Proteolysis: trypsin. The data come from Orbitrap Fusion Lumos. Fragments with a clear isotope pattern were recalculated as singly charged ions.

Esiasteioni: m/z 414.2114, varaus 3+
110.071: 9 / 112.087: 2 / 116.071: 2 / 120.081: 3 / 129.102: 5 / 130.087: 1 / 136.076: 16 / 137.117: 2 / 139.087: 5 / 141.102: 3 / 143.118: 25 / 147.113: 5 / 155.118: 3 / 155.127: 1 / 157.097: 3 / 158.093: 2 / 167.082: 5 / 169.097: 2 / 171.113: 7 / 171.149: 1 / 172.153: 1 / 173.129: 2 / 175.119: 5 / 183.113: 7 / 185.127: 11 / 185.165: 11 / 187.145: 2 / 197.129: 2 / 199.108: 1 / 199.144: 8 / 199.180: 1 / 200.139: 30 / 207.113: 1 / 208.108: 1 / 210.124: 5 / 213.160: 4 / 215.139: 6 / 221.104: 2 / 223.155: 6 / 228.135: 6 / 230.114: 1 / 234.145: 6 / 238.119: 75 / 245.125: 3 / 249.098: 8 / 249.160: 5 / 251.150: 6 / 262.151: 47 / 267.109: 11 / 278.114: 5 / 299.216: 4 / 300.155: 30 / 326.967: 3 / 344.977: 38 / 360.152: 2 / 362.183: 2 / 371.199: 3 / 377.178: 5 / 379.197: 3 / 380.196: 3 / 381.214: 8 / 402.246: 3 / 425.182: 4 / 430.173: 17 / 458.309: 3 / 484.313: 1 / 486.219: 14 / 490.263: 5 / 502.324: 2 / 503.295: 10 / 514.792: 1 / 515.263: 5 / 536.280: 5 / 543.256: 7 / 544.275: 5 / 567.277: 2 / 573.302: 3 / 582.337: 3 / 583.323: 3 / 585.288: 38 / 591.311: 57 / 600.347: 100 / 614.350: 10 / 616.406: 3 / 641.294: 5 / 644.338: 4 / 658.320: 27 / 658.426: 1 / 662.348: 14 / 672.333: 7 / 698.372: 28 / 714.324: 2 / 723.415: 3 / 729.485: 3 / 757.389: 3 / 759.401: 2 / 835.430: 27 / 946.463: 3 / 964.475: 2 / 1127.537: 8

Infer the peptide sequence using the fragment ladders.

With m/z 414.2114 and charge 3+, the precursor has a neutral mass of 1239.612 Da.

For the y series, read from the C-terminus and start from water plus a proton (19.018):
y1 185.127: +166.109 = R(+10.01)
y2 300.155: +115.028 = D
y? 486.219: +186.064 = a gap that could be W, or A + D, or E + G
y? 585.288: +99.069 = V
y? 698.372: +113.084 = L/I
y? 835.430: +137.058 = H
y? 964.475: +129.045 = E
y? 1127.537: +163.062 = Y
Step from the last y ion to MH+: 113.08 = L/I

What the steps support is LYEHLV<186.064>DR[+10.0083]; they leave the rest open. I and L are not distinguished.

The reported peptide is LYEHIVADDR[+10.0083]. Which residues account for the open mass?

186.064 = AD (calculated 186.064)
Peptide mass: 1239.612 Da (calculated).

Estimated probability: 0.99
Fragment assignments:
| m/z | ion |
|---|---|
| 185.127 | y1 |
| 300.155 | y2 |
| 486.219 | y4 |
| 585.288 | y5 |
| 698.372 | y6 |
| 835.430 | y7 |
| 964.475 | y8 |
| 1127.537 | y9 |
| 543.256 | b4 |
| 567.277 | y5-H2O |
| 946.463 | y8-H2O |
| 249.160 | a2 |
| 515.263 | a4 |
| 362.183 | internal EHI-H2O |
| 380.196 | internal EHI |
| 430.173 | internal YEH |
| 110.071 | imm H |
| 136.076 | imm Y |